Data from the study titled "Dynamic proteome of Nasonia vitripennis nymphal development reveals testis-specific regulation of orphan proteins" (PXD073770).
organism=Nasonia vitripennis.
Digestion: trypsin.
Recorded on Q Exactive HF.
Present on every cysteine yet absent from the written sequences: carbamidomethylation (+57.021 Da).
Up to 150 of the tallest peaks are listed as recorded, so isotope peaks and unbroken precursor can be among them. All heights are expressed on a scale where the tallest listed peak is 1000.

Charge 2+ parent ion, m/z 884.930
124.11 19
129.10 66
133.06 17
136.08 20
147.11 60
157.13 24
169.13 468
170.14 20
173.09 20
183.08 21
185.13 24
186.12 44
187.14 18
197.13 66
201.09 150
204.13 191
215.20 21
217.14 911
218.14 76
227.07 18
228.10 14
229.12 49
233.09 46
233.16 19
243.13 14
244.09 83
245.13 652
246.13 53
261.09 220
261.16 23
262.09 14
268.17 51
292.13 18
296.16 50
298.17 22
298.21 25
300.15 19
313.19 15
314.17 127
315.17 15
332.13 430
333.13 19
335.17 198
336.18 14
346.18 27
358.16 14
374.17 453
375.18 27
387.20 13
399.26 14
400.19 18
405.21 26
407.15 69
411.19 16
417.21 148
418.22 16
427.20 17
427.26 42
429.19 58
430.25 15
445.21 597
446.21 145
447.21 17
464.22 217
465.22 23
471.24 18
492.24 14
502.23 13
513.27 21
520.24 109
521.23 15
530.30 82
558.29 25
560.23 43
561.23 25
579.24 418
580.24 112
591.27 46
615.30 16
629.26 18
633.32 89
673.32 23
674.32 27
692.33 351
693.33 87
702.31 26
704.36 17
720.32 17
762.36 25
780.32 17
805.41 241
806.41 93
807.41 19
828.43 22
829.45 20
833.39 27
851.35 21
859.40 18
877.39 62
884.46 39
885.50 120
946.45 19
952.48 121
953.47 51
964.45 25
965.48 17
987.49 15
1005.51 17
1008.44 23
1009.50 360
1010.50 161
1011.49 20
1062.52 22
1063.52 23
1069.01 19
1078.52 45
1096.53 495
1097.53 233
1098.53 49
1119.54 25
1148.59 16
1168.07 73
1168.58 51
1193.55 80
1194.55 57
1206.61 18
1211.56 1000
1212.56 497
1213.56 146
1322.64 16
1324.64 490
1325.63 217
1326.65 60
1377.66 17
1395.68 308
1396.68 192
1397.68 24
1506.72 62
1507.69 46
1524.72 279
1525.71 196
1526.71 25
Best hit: IMEAIDSGFIIDEMGK (confidence 0.99)
Species: Nasonia vitripennis | Observed mass: 1767.845 Da
Fragment ions: y1-H2O at 129.10, y1 at 147.11, internal AI-CO at 157.13, internal EA-CO at 173.09, internal EA-H2O at 183.08, internal AI at 185.13, y2-H2O at 186.12, internal EA at 201.09, y2 at 204.13, a2 at 217.14, a2+i at 218.14, internal ID at 229.12, internal ME-CO at 233.09, internal FI-CO at 233.16, b2 at 245.13, b2+i at 246.13, internal ME at 261.09, internal FI at 261.16, internal ME+i at 262.09, internal SGF at 292.13, internal EAI-H2O at 296.16, internal AID at 300.15, internal EAI at 314.17, internal EAI+i at 315.17, internal MEA at 332.13, internal MEA+i at 333.13, y3 at 335.17, y3+i at 336.18, a3 at 346.18, internal IDE at 358.16, b3 at 374.17, b3+i at 375.18, internal SGFI at 405.21, internal DSGF at 407.15, a4 at 417.21, a4+i at 418.22, b4-H2O at 427.20, internal EAID at 429.19, b4 at 445.21, b4+i at 446.21, b4+2i at 447.21, y4 at 464.22, y4+i at 465.22, internal IIDE at 471.24, a5 at 530.30, b5 at 558.29, y5 at 579.24, y5+i at 580.24, b6 at 673.32, y6-H2O at 674.32, y6 at 692.33, y6+i at 693.33, y7 at 805.41, y7+i at 806.41, y7+2i at 807.41, y8 at 952.48, y8+i at 953.47, b9 at 964.45, y9 at 1009.50, y9+i at 1010.50, y10-H2O at 1078.52, y10 at 1096.53, y10+i at 1097.53, y11-H2O at 1193.55, y11-H2O+i at 1194.55, y11 at 1211.56, y11+i at 1212.56, y11+2i at 1213.56, y12 at 1324.64, y13-H2O at 1377.66, y13 at 1395.68, y13+i at 1396.68, y13+2i at 1397.68, y14-H2O at 1506.72, y14-NH3 at 1507.69, y14 at 1524.72, y14+i at 1525.71, y14+2i at 1526.71